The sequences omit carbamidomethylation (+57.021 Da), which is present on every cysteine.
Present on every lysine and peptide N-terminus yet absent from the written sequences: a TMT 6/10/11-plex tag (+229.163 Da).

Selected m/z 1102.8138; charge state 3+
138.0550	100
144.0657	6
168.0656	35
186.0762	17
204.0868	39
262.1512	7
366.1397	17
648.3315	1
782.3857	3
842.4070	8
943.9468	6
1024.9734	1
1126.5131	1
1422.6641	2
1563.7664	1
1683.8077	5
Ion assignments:
- 262.15: y2 +SR
- 648.33: y6
- 138.06: HexNAc fragment oxonium
- 144.07: HexNAc fragment oxonium
- 168.07: HexNAc-2H2O oxonium
- 186.08: HexNAc-H2O oxonium
- 204.09: HexNAc oxonium
- 366.14: HexHexNAc oxonium
- 842.41: Y1 2+
- 943.95: Y2 2+
- 1024.97: Y3 2+
- 1683.81: Y1
Leading candidate: SCINESAIDSR with an N-glycan of about 1826 Da, composition not settled (confidence 0.90)
Measured neutral mass: 3305.420 Da

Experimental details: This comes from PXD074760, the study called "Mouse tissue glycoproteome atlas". Biological source: Mus musculus. RIPA lysis, acetone precipitation, reduction/alkylation, trypsin digestion, TMT11plex labelling per tissue (5 male, 5 female, pooled reference), ZIC-HILIC glycopeptide enrichment; nanoLC on Aurora column, Orbitrap Exploris 240, positive DDA, stepped HCD for glycopeptides. Conditions of this sample: strain: C57BL/6N; material: small intestine; extract: glycopeptide enriched (ZIC-HILIC); sex: 5 male and 5 female mice plus pooled reference in one TMT set. Digestion protease: trypsin. The peptide ions were fragmented by HCD; the mass spectrometer was Orbitrap Exploris 240.